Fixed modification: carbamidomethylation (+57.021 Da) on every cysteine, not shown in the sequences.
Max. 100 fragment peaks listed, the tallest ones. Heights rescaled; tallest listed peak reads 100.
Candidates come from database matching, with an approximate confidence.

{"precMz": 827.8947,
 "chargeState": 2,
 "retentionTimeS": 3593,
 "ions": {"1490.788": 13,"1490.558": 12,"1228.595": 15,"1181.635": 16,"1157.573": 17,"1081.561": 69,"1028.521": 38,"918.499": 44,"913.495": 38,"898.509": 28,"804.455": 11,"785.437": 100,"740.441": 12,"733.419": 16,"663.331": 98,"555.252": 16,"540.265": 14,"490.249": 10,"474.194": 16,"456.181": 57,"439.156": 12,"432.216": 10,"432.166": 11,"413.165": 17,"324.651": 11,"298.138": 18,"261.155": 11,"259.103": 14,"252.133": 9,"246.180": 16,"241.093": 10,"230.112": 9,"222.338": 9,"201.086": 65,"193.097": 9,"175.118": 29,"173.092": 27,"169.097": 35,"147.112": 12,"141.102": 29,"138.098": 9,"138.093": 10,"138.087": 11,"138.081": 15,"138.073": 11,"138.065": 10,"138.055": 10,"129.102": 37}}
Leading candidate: AEEPAEDGAPVVEDVK 99%
PTMs: none; Molecular formula: C70H111N17O29; Theoretical neutral mass: 1653.7734 Da; Error: +0.9 ppm; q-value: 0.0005; Order not shown by the fragments: A1-E2, G8-A9, P10-V12, E13-D14
Annotation:
y1 +K	147.112
y2 +V	246.180
y4 +ED	490.249
y7 +PVV	785.437
y9 +GA	913.495
y10 +D	1028.521
y11 +E	1157.573
y12 +A	1228.595
y13 2+ +P	663.331
b2 +AE	201.086
y1-H2O	129.102
a2	173.092
internal EPA	298.138
internal PAED	413.165
internal PVVED	540.265

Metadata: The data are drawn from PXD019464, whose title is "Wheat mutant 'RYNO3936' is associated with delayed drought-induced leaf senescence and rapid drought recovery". The sample analysed here came from Triticum aestivum. Digestion protease: trypsin. Instrument for these spectra: Orbitrap Fusion.